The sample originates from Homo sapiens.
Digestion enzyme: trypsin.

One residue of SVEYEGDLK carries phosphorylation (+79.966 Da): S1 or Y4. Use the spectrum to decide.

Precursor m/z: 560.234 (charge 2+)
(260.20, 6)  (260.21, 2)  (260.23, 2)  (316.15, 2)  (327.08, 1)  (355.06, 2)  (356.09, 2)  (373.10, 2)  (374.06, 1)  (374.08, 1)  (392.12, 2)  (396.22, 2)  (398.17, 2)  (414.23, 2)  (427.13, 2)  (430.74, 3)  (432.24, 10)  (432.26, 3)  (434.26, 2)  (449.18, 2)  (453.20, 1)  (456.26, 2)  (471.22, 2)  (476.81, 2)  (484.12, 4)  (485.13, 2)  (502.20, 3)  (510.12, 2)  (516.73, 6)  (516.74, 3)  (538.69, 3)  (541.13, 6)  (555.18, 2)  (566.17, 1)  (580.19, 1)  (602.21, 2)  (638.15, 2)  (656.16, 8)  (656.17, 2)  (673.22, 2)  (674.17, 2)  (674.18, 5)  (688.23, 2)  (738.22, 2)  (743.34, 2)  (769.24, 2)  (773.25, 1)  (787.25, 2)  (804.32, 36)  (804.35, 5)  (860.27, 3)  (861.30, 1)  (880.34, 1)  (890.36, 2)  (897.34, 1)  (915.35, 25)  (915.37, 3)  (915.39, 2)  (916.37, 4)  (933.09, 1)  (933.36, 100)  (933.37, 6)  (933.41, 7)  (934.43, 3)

It is Y4, and not S1, that fits y8++ at 516.73, y6 at 804.32 and y7 at 933.36. Localized to Y4: SVEY(ph)EGDLK.

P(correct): 99%
Assignments: 316.15 is b3; 414.23 is y4-H2O; 432.24 is y4; 516.73 is y8++; 688.23 is b5; 804.32 is y6; 860.27 is b7; 915.35 is y7-H2O; 933.36 is y7